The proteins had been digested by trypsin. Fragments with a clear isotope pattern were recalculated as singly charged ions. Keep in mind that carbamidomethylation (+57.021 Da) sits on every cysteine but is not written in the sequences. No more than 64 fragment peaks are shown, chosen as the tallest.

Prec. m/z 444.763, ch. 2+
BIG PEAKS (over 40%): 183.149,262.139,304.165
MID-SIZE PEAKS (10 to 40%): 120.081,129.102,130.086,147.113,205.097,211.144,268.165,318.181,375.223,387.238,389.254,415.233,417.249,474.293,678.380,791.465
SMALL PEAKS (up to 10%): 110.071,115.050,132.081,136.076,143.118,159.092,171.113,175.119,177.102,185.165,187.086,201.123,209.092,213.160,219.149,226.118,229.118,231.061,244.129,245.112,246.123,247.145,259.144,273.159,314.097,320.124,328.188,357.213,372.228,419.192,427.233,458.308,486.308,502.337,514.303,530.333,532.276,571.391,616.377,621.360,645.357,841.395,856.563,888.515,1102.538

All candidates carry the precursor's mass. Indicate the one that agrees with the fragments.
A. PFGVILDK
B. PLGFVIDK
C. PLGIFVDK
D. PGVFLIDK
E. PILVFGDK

PLGFVIDK, labeled B.

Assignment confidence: 0.99
Explained peaks:
147.113	y1
262.139	y2
375.223	y3
474.293	y4
621.360	y5
678.380	y6
791.465	y7
211.144	b2
268.165	b3
415.233	b4
514.303	b5
129.102	y1-18
130.086	y1-17
244.129	y2-18
245.112	y2-17
357.213	y3-18
183.149	a2
387.238	a4
486.308	a5
888.515	p
143.118	internal LG-28
171.113	internal LG
177.102	internal GF-28
185.165	internal VI-28
201.123	internal ID-28
205.097	internal GF
213.160	internal VI
219.149	internal FV-28
229.118	internal ID
247.145	internal FV
304.165	internal GFV
318.181	internal LGF
328.188	internal VID
417.249	internal LGFV
120.081	imm. F